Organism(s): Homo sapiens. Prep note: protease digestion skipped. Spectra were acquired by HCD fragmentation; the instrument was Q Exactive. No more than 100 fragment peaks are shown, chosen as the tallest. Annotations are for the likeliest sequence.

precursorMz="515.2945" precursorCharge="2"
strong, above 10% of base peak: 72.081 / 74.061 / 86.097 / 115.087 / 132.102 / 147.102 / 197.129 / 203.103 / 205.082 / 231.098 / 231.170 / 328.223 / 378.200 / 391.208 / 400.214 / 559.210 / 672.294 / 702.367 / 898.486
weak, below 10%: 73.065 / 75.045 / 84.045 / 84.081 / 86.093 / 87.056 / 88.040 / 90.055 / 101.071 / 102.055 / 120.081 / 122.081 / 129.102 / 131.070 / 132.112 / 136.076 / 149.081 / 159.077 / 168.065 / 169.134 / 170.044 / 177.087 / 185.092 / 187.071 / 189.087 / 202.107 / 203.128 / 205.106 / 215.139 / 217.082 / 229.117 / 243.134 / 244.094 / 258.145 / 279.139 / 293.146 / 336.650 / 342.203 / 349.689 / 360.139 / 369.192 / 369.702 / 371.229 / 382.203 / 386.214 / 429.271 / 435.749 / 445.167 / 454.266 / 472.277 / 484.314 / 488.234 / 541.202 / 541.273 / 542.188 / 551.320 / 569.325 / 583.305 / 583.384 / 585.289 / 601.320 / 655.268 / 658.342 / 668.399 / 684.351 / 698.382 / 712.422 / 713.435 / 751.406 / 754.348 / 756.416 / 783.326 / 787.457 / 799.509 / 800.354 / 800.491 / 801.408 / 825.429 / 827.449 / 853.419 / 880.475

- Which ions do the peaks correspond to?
  132.102 (y1) | 231.170 (y2) | 328.223 (y3) | 429.271 (y4) | 231.098 (b2) | 360.139 (b3) | 488.234 (b4) | 601.320 (b5) | 702.367 (b6) | 400.214 (b7 2+) | 898.486 (b8) | 583.305 (b5-H2O) | 684.351 (b6-H2O) | 391.208 (b7-H2O 2+) | 880.475 (b8-H2O) | 74.061 (a1) | 203.103 (a2) | 169.134 (internal PV-CO) | 197.129 (internal PV) | 215.139 (internal LT) | 258.145 (internal EK) | 472.277 (internal EKLT) | 72.081 (imm(V)) | 84.045 (imm(E-H2O)) | 84.081 (imm(K-NH3)) | 86.097 (imm(L/I)) | 102.055 (imm(E))

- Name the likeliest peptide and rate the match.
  {"TEEKLTPVL": "firm, 99%"}
Probably mixed in: IEKIVEIDA [z=2] - 90.055 (y1) | 205.082 (y2) | 243.134 (b2) | 371.229 (b3) | 484.314 (b4) | 583.384 (b5) | 712.422 (b6) | 787.457 (y7)